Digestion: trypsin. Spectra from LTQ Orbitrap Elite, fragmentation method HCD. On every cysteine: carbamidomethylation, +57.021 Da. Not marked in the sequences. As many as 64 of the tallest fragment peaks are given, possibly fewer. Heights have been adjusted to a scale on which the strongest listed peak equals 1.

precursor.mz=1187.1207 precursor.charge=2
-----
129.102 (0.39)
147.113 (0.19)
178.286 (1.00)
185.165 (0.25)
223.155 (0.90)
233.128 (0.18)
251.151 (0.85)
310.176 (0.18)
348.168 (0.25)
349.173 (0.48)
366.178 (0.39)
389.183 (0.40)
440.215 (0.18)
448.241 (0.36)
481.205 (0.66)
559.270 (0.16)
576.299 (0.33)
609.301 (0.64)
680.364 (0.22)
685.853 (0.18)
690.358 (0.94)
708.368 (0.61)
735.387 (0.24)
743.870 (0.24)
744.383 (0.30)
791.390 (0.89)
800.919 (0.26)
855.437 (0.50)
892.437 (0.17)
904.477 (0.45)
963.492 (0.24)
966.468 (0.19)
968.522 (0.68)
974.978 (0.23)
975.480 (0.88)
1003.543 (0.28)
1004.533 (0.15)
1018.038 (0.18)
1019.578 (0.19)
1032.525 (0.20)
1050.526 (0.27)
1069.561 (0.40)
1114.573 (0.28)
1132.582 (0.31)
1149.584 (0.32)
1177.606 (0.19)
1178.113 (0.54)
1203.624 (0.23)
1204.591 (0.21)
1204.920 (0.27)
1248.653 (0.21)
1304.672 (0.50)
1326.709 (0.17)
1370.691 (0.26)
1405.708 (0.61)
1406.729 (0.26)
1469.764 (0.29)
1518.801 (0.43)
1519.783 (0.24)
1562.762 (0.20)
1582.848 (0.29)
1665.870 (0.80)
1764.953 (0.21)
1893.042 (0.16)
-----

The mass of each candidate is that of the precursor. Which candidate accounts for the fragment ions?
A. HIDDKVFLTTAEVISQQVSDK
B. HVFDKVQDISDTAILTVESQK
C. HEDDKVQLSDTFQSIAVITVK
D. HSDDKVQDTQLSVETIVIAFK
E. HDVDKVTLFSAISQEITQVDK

A fits best. For the b and y ions, the match counts are 29 for A, 2 for B, 1 for C, 1 for D and 2 for E.

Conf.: near certain, 99%
Matched peaks: y1+ 147.11; y3+ 349.17; y4+ 448.24; y5+ 576.30; y7+ 791.39; y8+ 904.48; y9+ 1003.54; y10+ 1132.58; y11+ 1203.62; y12+ 1304.67; y13+ 1405.71; y14+ 1518.80; y15+ 1665.87; y16+ 1764.95; y17+ 1893.04; y18++ 1004.53; b2+ 251.15; b3+ 366.18; b4+ 481.21; b5+ 609.30; b6+ 708.37; b7+ 855.44; b8+ 968.52; b9+ 1069.56; b12+ 1370.69; b12++ 685.85; b13+ 1469.76; b13++ 735.39; b14+ 1582.85; y1-H2O+ 129.10; y5-NH3+ 559.27; y10-H2O+ 1114.57; b3-H2O+ 348.17; b6-H2O+ 690.36; a2+ 223.16; precursor-H2O++ 1178.11